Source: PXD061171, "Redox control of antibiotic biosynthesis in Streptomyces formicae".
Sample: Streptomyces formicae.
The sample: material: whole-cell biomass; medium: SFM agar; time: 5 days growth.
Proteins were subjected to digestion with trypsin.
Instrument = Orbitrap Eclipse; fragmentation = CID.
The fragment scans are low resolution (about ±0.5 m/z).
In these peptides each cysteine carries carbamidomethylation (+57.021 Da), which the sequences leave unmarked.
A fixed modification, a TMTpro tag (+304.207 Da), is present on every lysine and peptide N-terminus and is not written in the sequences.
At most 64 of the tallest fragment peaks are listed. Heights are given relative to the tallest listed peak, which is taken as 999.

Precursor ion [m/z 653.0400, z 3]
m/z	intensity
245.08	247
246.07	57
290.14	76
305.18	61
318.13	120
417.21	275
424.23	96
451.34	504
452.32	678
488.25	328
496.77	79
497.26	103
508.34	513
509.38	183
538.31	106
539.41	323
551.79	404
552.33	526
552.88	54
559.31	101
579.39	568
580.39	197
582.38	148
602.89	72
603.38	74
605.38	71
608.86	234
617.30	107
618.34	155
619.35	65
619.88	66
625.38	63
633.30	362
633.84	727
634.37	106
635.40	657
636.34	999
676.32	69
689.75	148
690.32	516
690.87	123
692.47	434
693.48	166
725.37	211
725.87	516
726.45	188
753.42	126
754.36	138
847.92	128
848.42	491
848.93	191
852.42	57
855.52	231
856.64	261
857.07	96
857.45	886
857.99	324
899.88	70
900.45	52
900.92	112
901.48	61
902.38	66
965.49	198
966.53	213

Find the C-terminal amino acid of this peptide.
K = lysine.

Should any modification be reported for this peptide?
Nope.

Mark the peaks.
451.34 = y1 +K; 508.34 = y2 +G; 579.39 = y3 +A; 290.14 = y3(2+); 692.47 = y4 +I; 855.52 = y5 +Y; 497.26 = y6(2+) +H; 602.89 = y8(2+) +VL; 753.42 = b4; 852.42 = b5 +V; 965.49 = b6 +L; 551.79 = b7(2+) +H; 633.30 = b8(2+) +Y; 690.32 = b9(2+) +I; 725.87 = b10(2+) +A; 754.36 = b11(2+) +G; 509.38 = y2 M+1; 580.39 = y3 M+1; 693.48 = y4 M+1

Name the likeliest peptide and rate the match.
DAFDVLHYIAGK, 0.99

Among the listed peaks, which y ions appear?
y1, y2, y3, y4, y5, y6 and y8.

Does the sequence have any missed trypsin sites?
No, none.

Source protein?
Serine/threonine protein phosphatase (KY5_6116, A0A291QI31), residues 71 to 82.